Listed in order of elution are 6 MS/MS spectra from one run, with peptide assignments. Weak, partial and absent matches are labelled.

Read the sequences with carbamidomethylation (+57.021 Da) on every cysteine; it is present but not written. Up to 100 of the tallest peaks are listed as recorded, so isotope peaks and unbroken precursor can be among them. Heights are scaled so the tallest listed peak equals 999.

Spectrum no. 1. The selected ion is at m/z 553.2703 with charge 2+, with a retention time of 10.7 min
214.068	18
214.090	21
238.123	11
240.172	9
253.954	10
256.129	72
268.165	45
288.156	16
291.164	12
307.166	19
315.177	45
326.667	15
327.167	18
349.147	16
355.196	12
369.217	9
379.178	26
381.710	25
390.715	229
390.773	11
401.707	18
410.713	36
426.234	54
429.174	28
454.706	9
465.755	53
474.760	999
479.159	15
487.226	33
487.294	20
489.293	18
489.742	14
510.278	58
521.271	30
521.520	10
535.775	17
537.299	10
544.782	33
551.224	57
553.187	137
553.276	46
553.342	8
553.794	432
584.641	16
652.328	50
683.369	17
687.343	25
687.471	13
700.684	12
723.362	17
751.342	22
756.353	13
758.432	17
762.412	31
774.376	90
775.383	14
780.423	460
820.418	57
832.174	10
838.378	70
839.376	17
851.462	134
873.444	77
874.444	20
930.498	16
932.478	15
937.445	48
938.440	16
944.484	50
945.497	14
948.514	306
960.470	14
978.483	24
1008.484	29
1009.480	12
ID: PAVSK(+72.02)GDGM(+15.99)R - low, 40%
Measured neutral mass: 1104.526 Da
Fragment ions: 240.172 a(3), 268.165 b(3), 315.177 y(3)-CH4SO, 355.196 b(4), 379.178 y(3), 487.226 y(5)-CH4SO, 521.271 p-CH4SO++, 537.299 b(5)-H2O, 551.224 y(5), 687.343 y(6)-CH4SO, 751.342 y(6), 774.376 y(7)-CH4SO, 775.383 y(7)-CH4SO 13C, 838.378 y(7), 839.376 y(7) 13C, 873.444 y(8)-CH4SO, 874.444 y(8)-CH4SO 13C, 937.445 y(8), 938.440 y(8) 13C, 944.484 y(9)-CH4SO, 1008.484 y(9), 1009.480 y(9) 13C

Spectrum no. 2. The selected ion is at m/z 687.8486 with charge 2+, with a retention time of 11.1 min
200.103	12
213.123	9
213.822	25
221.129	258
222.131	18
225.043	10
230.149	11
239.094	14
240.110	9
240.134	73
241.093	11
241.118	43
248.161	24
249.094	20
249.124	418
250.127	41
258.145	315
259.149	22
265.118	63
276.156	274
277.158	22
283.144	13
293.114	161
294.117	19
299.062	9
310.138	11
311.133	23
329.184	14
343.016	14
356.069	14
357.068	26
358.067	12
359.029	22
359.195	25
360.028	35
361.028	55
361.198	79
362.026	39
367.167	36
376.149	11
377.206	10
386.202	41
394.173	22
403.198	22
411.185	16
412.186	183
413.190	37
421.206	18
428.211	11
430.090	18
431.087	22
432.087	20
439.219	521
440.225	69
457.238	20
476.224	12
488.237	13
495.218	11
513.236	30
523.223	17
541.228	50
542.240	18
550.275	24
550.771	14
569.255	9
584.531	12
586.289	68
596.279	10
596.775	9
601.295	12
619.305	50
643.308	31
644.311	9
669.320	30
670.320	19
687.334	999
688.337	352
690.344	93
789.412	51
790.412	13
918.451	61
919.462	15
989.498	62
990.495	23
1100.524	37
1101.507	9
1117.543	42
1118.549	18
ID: GK(+72.02)QAEVANQETK - moderate, 75%
Measured neutral mass: 1373.683 Da
Fragment ions: 230.149 a(2), 240.134 b(2)-H2O, 241.118 b(2)-NH3, 248.161 y(2), 258.145 b(2), 259.149 b(2) 13C, 359.195 y(3)-H2O, 377.206 y(3), 386.202 b(3), 457.238 b(4), 488.237 y(4)-NH3, 550.275 y(10)-H2O++, 569.255 b(5)-NH3, 586.289 b(5), 601.295 y(5)-H2O, 619.305 y(5), 690.344 y(6), 789.412 y(7), 790.412 y(7) 13C, 918.451 y(8), 989.498 y(9), 990.495 y(9) 13C, 1100.524 y(10)-NH3, 1117.543 y(10), 1118.549 y(10) 13C

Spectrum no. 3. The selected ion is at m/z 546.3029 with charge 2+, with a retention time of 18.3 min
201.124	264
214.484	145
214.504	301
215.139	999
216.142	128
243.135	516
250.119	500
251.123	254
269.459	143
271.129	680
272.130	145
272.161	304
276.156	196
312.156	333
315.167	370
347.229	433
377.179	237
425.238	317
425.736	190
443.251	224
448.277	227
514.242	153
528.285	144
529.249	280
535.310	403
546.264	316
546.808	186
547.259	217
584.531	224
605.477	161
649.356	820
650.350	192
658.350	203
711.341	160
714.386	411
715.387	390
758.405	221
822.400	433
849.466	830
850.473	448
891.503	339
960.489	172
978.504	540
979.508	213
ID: LEK(+72.02)NSTSLK - high, 90%
Monoisotopic mass: 1090.5870 Da
Source protein: Splicing regulatory glutamine/lysine-rich protein 1 (SREK1, Q8WXA9)
Position in protein: 451-459
Species: Homo sapiens
Measured neutral mass: 1090.591 Da
Fragment ions: 201.124 internal SL, 215.139 a(2), 216.142 a(2) 13C, 243.135 b(2), 315.167 internal K(+72.02)N, 347.229 y(3), 425.238 y(7)++, 425.736 y(7)++ 13C, 443.251 b(3), 448.277 y(4), 535.310 y(5), 649.356 y(6), 849.466 y(7), 850.473 y(7) 13C, 960.489 y(8)-H2O, 978.504 y(8), 979.508 y(8) 13C

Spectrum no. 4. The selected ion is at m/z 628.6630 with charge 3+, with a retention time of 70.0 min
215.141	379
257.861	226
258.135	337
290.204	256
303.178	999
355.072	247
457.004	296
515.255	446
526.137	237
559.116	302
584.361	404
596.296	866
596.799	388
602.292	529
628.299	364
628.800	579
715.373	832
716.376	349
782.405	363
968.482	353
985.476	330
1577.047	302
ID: KPSGSPDLWK(+72.02)LSPDQR via the M+1 peak - low, 40%
Measured neutral mass: 1882.967 Da (M+1 peak)
Fragment ions: 258.135 y(4)++, 303.178 y(2), 515.255 y(4), 602.292 y(5), 715.373 y(6), 716.376 y(6) 13C, 782.405 b(8), 968.482 b(9)

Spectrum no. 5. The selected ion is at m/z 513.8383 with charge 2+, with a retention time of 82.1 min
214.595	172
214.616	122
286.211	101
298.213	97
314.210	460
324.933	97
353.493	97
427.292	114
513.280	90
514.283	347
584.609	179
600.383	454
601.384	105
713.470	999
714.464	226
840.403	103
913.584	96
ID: LK(+72.02)LLALQR - low, 40%
Measured neutral mass: 1025.662 Da
Fragment ions: 286.211 a(2), 298.213 internal LLA, 314.210 b(2), 427.292 b(3), 600.383 y(5), 601.384 y(5) 13C, 713.470 y(6), 913.584 y(7)

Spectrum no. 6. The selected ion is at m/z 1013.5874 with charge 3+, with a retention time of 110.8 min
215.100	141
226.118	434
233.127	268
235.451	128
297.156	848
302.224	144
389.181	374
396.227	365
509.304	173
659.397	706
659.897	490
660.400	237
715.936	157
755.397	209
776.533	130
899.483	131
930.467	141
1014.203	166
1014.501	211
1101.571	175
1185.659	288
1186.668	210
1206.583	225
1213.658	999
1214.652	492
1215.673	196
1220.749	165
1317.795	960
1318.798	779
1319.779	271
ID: RPLEATFDLGIPQAVLPPLPK(+72.02)RPALEK - very low, 30%
Measured neutral mass: 3037.740 Da
Fragment ions: 226.118 internal PQ, 297.156 internal PQA, 396.227 internal GIPQ, 509.304 internal PQAVL, 659.397 y(11)++, 659.897 y(11)++ 13C, 660.400 y(11)++ 13C2, 715.936 y(12)++, 755.397 b(14)++, 930.467 b(8), 1185.659 a(11), 1186.668 a(11) 13C, 1213.658 b(11), 1214.652 b(11) 13C, 1220.749 y(10), 1317.795 y(11), 1318.798 y(11) 13C

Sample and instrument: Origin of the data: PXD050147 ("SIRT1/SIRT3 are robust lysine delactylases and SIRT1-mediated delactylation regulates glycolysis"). In terms of species, the sample is from Homo sapiens. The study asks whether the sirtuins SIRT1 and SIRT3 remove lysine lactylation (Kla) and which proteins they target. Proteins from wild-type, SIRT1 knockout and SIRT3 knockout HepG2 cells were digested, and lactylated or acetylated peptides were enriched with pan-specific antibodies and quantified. HepG2 cell lysates were digested in solution with trypsin. Peptides were enriched with pan anti-Kla or pan anti-Kac antibody beads in NETN buffer, eluted with 0.1% TFA, and analysed label-free on a Q Exactive HF. Experimental condition: strain: HepG2; material: cells; health: hepatoblastoma; genotype: SIRT1 knockout; extract: lysine lactylation peptide enrichment (pan anti-Kla). Digestion protease: trypsin. Fragment spectra were generated by HCD and measured on Q Exactive HF.